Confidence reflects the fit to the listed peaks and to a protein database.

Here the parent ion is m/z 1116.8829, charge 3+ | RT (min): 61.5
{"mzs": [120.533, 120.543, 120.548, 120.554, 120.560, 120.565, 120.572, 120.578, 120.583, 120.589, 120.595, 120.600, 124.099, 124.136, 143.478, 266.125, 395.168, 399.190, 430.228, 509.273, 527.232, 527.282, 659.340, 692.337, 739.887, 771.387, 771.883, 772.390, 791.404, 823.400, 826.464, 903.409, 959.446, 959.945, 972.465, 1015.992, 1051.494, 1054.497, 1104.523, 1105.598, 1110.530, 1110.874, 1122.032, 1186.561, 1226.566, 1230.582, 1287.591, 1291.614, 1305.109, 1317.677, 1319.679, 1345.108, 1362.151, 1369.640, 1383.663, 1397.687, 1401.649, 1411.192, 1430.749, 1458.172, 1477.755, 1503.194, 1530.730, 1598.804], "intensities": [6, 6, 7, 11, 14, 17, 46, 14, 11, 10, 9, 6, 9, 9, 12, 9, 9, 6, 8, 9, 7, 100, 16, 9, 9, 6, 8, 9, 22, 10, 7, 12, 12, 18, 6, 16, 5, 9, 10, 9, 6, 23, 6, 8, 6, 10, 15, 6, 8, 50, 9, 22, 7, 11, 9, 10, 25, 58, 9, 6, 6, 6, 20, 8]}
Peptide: AHESVNK[Carboxymethyl]DFGQIFNC[Carbamidomethyl]LLPDAHASLVPPEGK, 0.30
Fragment annotation: 395.168: int(DAHA), 430.228: y4, 509.273: y5-18, 527.282: y5, 659.340: y13(2+), 826.464: y8, 903.409: b15(2+), 959.945: b16(2+), 1105.598: y11, 1110.874: parent-18(3+), 1226.566: b21(2+), 1317.677: y13, 1362.151: b24(2+), 1430.749: y14

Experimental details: Sample species: Caenorhabditis elegans. Recorded for this sample: treatment: BS3 cross-linking; dose: 0.5 mM BS3; extract: in-gel trypsin digest of cross-linked bands. The protease here was trypsin. Acquisition was done on Orbitrap Ascend.